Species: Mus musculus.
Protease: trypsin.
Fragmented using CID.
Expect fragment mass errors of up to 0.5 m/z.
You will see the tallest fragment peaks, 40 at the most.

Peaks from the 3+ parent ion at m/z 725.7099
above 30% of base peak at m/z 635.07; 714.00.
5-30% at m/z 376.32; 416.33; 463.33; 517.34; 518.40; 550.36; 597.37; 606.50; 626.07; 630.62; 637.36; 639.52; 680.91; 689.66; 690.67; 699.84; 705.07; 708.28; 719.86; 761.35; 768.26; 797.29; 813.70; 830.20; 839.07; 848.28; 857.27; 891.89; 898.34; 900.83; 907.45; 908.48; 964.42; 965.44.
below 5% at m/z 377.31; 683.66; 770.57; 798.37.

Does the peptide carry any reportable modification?
Yes. Reportable: a TMT 6/10/11-plex tag on the N-terminus, carbamidomethylation on C12 and a TMT 6/10/11-plex tag on K16.

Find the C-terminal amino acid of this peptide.
K, that is, lysine.

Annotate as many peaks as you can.
376.32 (y1), 377.31 (y1 iso1), 416.33 (b1), 463.33 (y2), 517.34 (b2), 518.40 (b2 iso1), 550.36 (y3), 606.50 (y9²⁺), 635.07 (y10²⁺), 637.36 (y4), 639.52 (b10²⁺), 680.91 (b11-H2O²⁺), 719.86 (precursor-H2O³⁺), 797.29 (y5), 798.37 (y5 iso1), 813.70 (b13²⁺), 830.20 (y14²⁺), 898.34 (y6), 907.45 (b6), 908.48 (b6 iso1), 964.42 (b7)

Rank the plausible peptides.
[+229.1629]-WTPPPVGPSETC[+57.0215]SSSK[+229.1629] [99%]

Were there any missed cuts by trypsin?
No missed sites.

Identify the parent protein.
SEC14-like protein 1 (Sec14l1, A8Y5H7), residues 181 to 196.

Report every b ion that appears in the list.
b1, b2, b6, b7, b10 and b13.

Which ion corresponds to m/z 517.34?
The peak at m/z 517.34 is b2: the first 2 residues (WT), charge 1+.